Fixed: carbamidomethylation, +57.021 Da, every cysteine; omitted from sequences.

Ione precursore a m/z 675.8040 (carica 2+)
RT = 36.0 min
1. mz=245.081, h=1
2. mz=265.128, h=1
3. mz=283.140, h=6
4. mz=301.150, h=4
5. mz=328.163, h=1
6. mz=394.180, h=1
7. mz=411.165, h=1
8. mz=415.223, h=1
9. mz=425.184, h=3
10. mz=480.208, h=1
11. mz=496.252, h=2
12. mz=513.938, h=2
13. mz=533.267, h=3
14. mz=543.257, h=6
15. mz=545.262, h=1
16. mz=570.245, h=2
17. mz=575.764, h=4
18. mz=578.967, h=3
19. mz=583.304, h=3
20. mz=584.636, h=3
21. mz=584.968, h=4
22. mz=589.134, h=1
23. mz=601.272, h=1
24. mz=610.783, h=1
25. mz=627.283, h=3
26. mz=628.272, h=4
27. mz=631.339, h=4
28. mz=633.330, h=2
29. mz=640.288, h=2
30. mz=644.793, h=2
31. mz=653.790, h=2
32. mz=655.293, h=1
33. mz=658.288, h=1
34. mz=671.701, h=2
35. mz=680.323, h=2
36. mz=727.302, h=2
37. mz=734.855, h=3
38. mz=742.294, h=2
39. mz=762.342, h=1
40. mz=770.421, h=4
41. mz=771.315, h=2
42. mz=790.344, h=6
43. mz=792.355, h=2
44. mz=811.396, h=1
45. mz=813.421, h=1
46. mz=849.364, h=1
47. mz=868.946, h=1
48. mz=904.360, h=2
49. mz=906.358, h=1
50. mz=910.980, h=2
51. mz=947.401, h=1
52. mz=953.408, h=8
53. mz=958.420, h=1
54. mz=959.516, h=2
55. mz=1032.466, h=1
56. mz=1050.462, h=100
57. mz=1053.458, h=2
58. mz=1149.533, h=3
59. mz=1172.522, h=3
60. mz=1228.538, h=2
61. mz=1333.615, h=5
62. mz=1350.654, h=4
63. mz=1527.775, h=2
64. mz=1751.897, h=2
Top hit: NSVPYYFSMDK
Conf.: confident
Mods: none
Elemental formula: C62H87N13O19S
Precursor mass error: -2.0 ppm
Backbone bonds with an ion: 7 of 10
Protein match: Candidate beta-glycosyltransferase Glycosyltransferase family 2 (Fjoh_0343, A5FN38)
Protein positions: 246-256
Measured neutral mass: 1349.593 Da
Order not fixed by the main ion series: N1-S2, M9-K11
Fragment ions: 480.208 [y4]; 627.283 [y5]; 790.344 [y6]; 953.408 [y7]; 1050.462 [y8]; 1149.533 [y9]; 301.150 [b3]; 958.420 [b8]; 1032.466 [y8-18]; 283.140 [b3-18]; 543.257 [b5-18]; 658.288 [int. PYYFS]

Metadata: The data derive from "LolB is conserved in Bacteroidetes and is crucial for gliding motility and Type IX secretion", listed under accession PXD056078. The sample originates from Flavobacterium johnsoniae. The digesting enzyme was trypsin. MS/MS acquired on timsTOF Pro.